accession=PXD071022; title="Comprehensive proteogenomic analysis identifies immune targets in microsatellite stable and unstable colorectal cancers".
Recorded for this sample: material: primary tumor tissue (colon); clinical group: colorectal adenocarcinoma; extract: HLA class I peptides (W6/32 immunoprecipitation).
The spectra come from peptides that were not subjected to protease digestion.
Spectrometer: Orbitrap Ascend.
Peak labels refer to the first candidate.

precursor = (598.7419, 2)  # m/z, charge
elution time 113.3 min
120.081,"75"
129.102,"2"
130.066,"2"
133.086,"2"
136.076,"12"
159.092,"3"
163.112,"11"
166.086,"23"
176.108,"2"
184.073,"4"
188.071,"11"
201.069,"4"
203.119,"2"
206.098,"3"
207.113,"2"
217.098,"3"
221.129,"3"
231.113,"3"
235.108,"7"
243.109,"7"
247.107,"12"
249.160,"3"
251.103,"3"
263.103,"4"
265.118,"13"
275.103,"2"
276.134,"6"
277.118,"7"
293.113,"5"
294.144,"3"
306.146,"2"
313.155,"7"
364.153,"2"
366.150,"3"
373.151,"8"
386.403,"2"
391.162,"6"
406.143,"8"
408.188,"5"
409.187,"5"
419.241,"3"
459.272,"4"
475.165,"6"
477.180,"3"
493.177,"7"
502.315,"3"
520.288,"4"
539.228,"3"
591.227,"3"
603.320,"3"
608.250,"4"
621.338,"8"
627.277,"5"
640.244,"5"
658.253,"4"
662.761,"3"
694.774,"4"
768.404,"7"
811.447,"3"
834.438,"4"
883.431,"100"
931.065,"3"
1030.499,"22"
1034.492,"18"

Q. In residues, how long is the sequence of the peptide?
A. 9 amino acid residues.

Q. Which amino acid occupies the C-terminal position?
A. Phenylalanine [F].

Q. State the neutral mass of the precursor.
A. 1195.469 Da, i.e. (m/z − 1.00728) × 2.

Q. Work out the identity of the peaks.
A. {"166.086": "y1", "294.144": "y2", "408.188": "y3", "539.228": "y4", "293.113": "b2", "658.253": "b5", "276.134": "y2-H2O", "277.118": "y2-NH3", "391.162": "y3-NH3", "275.103": "b2-H2O", "406.143": "b3-H2O", "493.177": "b4-H2O", "640.244": "b5-H2O", "265.118": "a2", "366.150": "internal MSF", "120.081": "immonium F", "136.076": "immonium Y"}

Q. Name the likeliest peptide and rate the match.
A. EYMSFMNQF (confidence 99%)